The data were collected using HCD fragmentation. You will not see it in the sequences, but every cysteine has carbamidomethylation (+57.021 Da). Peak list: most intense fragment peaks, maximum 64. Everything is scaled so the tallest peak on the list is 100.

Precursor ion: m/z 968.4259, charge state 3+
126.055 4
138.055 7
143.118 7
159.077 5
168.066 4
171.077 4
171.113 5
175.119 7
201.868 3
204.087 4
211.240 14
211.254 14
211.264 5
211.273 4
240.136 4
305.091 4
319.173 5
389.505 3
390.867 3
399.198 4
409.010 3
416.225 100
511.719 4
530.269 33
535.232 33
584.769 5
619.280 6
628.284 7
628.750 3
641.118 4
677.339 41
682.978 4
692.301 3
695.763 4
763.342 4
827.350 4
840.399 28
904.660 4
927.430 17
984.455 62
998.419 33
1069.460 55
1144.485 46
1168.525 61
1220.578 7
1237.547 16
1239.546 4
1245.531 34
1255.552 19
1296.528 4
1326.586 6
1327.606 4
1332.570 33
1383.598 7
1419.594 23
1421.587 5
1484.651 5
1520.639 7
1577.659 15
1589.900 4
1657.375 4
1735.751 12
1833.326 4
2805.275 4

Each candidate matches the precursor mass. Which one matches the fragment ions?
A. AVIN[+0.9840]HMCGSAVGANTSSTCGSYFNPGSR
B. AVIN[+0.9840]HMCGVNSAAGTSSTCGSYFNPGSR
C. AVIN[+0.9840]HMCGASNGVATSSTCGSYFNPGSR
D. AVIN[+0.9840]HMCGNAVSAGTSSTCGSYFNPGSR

D fits best. Matched b and y fragment ions: 18 for A, 22 for B, 18 for C and 28 for D.

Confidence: 95%
Peak identities:
m/z 175.119: y1
m/z 319.173: y3
m/z 416.225: y4
m/z 530.269: y5
m/z 677.339: y6
m/z 840.399: y7
m/z 927.430: y8
m/z 984.455: y9
m/z 1144.485: y10
m/z 1245.531: y11
m/z 1332.570: y12
m/z 1419.594: y13
m/z 1520.639: y14
m/z 1577.659: y15
m/z 1735.751: y17
m/z 171.113: b2
m/z 827.350: b7
m/z 998.419: b9
m/z 1069.460: b10
m/z 535.232: b10^2
m/z 1168.525: b11
m/z 584.769: b11^2
m/z 1255.552: b12
m/z 628.284: b12^2
m/z 1326.586: b13
m/z 1383.598: b14
m/z 692.301: b14^2
m/z 1484.651: b15
m/z 399.198: y4-NH3
m/z 1237.547: b12-H2O
m/z 619.280: b12-H2O^2
m/z 143.118: a2
m/z 159.077: internal SA
m/z 305.091: internal CGS